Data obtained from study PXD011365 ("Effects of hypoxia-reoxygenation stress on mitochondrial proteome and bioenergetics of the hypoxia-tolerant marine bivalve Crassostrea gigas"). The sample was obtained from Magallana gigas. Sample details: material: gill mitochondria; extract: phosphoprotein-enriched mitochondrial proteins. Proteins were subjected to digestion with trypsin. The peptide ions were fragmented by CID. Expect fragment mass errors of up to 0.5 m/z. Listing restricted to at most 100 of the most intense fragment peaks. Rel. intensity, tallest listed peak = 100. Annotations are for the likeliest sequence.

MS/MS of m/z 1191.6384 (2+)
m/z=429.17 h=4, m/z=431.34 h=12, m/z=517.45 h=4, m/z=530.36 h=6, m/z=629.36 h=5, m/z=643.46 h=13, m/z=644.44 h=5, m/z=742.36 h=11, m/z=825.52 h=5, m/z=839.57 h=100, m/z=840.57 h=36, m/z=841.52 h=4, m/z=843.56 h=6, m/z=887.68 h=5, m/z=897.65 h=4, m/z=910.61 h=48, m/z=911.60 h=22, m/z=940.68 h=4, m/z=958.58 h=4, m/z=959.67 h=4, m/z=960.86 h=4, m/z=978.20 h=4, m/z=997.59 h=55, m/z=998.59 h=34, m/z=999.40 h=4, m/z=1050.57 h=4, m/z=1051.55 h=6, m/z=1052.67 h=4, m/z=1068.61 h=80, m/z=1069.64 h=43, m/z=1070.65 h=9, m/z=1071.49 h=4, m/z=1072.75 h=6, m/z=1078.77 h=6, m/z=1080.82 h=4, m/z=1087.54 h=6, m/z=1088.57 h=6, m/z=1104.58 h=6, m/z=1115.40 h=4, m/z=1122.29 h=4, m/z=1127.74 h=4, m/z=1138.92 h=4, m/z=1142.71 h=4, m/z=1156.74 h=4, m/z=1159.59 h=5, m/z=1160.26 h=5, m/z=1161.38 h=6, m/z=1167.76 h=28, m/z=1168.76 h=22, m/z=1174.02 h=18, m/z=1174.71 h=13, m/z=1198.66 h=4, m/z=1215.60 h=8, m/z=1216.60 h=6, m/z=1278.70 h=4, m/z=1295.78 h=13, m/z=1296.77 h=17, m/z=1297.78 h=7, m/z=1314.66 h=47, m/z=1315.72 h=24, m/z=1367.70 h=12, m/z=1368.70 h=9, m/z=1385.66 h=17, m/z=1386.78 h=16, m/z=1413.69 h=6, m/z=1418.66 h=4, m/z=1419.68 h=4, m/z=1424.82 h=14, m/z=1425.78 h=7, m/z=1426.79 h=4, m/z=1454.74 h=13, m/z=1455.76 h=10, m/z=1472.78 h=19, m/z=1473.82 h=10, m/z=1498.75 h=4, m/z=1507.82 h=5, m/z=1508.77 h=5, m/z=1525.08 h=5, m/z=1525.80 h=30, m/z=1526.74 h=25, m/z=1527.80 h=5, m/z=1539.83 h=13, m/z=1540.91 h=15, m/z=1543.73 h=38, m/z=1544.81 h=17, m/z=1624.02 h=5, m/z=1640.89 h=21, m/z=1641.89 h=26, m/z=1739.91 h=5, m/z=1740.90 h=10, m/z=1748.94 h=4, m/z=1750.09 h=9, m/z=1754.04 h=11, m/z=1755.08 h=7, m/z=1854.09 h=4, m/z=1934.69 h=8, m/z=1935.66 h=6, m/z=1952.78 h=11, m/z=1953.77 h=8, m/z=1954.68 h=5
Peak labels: 431.34 -> y4+, 530.36 -> y5+, 643.46 -> y6+, 839.57 -> y8+, 910.61 -> y9+, 997.59 -> y10+, 1068.61 -> y11+, 1167.76 -> y12+, 1295.78 -> y13+, 1424.82 -> y14+, 1539.83 -> y15+, 1640.89 -> y16+, 1754.04 -> y17+, 429.17 -> b4+, 629.36 -> b6+, 843.56 -> b8+, 958.58 -> b9+, 1087.54 -> b10+, 1215.60 -> b11+, 1314.66 -> b12+, 1385.66 -> b13+, 1472.78 -> b14+, 1543.73 -> b15+, 1739.91 -> b17+, 1050.57 -> y11-H2O+, 1051.55 -> y11-NH3+, 1278.70 -> y13-NH3+, 825.52 -> b8-H2O+, 1198.66 -> b11-NH3+, 1367.70 -> b13-H2O+, 1454.74 -> b14-H2O+, 1525.80 -> b15-H2O+, 742.36 -> b7+ or y7+, 644.44 -> y6+ iso1, 840.57 -> y8+ iso1, 911.60 -> y9+ iso1, 998.59 -> y10+ iso1, 1052.67 -> y11-NH3+ iso1, 1069.64 -> y11+ iso1, 1168.76 -> y12+ iso1, 1216.60 -> b11+ iso1, 1315.72 -> b12+ iso1, 1386.78 -> b13+ iso1, 1425.78 -> y14+ iso1, 1455.76 -> b14-H2O+ iso1, 1473.82 -> b14+ iso1, 1540.91 -> y15+ iso1, 1544.81 -> b15+ iso1, 1641.89 -> y16+ iso1, 1755.08 -> y17+ iso1
Rank 1: AELDSLLTDEQVASAPVLVLGNK - near certain, 99%
Mods: none; Elemental formula: C104H176N26O37; Calculated mass: 2381.2690 Da; Error: -2.8 ppm; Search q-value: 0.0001; Measured neutral mass: 2381.262 Da